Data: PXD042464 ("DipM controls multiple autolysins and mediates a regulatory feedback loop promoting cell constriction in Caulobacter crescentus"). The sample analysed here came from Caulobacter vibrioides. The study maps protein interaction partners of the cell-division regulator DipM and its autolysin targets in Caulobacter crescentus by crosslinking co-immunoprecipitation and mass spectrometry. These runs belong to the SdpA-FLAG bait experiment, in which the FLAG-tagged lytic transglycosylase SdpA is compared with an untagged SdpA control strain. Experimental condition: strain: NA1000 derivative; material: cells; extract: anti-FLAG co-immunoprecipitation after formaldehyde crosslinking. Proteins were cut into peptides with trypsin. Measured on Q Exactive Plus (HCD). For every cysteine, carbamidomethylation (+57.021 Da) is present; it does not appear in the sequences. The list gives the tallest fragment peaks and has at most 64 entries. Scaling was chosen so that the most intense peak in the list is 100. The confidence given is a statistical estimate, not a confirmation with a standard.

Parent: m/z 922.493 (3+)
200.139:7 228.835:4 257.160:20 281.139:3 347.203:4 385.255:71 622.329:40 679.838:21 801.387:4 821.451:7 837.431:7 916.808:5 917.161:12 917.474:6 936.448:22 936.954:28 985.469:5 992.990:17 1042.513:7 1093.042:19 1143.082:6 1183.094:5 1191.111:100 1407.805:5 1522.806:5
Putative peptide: KGAKPVTVIGAAAGADDGAINRNAAETAR
Confidence in the match: 0.90
PTMs: none | Calculated mass: 2764.4580 Da | Bonds covered: 10 of 28 | Protein match: beta-glucosidase (CCNA_03149, A0A0H3CBJ4) | Stretches of unproven order: K1-A3, P5-V6, G10-A13, G14-D16, G18-E26, T27-R29
Identified fragments:
internal-AK: 200.139
b3: 257.160
y3: 347.203
b4: 385.255
y12(2+): 622.329
y13(2+): 679.838
y16(2+): 801.387
precursor-NH3(3+): 916.808
y20(2+): 936.448
y20(2+) M+1: 936.954
y9-NH3: 985.469
y21(2+): 992.990
y22(2+): 1042.513
y23(2+): 1093.042
y25(2+): 1191.111
b16: 1407.805
b17: 1522.806